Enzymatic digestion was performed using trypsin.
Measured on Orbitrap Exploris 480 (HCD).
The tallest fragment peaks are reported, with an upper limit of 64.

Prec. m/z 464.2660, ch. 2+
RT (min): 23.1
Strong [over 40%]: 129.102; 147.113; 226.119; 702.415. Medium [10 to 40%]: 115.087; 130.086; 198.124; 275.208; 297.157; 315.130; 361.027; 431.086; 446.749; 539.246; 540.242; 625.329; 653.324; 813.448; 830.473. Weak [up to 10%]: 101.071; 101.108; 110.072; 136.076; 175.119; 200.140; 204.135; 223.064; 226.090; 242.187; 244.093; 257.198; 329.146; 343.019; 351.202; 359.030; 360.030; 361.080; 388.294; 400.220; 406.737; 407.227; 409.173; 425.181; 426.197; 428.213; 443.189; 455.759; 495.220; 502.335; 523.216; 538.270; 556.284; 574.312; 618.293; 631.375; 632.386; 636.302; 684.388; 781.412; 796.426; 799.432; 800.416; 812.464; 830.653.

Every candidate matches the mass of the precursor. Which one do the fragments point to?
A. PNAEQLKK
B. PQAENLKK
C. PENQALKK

B

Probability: 0.99
Fragment assignments: 101.071: imm(Q), 101.108: imm(K), 129.102: y1-H2O, 130.086: y1-NH3, 147.113: y1, 198.124: a2, 226.119: b2, 242.187: int LK, 244.093: int EN, 257.198: y2-H2O, 275.208: y2, 297.157: b3, 315.130: int AEN, 329.146: int QAE, 388.294: y3, 406.737: y7-H2O++, 407.227: y7-NH3++, 409.173: b4-NH3, 426.197: b4, 428.213: int AENL, 443.189: int QAEN, 455.759: parent-NH3++, 502.335: y4, 523.216: b5-NH3, 540.242: b5, 625.329: a6, 631.375: y5, 636.302: b6-NH3, 653.324: b6, 702.415: y6, 781.412: b7, 812.464: y7-H2O, 813.448: y7-NH3, 830.473: y7